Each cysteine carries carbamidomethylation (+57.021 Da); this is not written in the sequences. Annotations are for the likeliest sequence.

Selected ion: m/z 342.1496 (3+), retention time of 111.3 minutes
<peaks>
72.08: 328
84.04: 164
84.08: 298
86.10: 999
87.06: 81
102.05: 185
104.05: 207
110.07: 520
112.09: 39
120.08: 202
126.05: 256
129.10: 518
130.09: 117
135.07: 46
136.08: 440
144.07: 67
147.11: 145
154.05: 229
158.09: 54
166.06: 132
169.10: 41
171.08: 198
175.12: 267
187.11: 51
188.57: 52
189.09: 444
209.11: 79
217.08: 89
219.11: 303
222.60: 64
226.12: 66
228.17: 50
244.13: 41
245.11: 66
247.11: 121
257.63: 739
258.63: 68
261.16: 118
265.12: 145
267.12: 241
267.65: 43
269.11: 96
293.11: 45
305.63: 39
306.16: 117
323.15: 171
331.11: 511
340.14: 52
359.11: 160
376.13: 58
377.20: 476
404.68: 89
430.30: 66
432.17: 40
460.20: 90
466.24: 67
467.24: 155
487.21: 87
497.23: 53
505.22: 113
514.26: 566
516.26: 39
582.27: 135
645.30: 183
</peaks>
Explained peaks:
y1 +R	175.12
y2 +M	306.16
y3 +A	377.20
y4 +H	514.26
y4++	257.63
y5 +M	645.30
y5++	323.15
y6++ +Y	404.68
b2 +SE	217.08
y1-NH3	158.09
y4-NH3	497.23
y7-H2O++	460.20
a2	189.09
int(MHA)	340.14
int(YMH)	432.17
immonium E-H2O	84.04
immonium E	102.05
immonium M	104.05
immonium H	110.07
immonium R-NH3	112.09
immonium Y	136.08
Peptide call: SEYMHAMR (very high, 99%)
Modifications: none
Formula: C42H65N13O13S2
Calculated mass: 1023.4266 Da
Mass error: +0.3 ppm
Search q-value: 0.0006
Neutral mass: 1023.427 Da
Order not shown by the fragments: S1-E2

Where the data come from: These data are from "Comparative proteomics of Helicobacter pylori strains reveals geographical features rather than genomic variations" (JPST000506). The sample: organism: Helicobacter pylori. Protease for the digest: trypsin.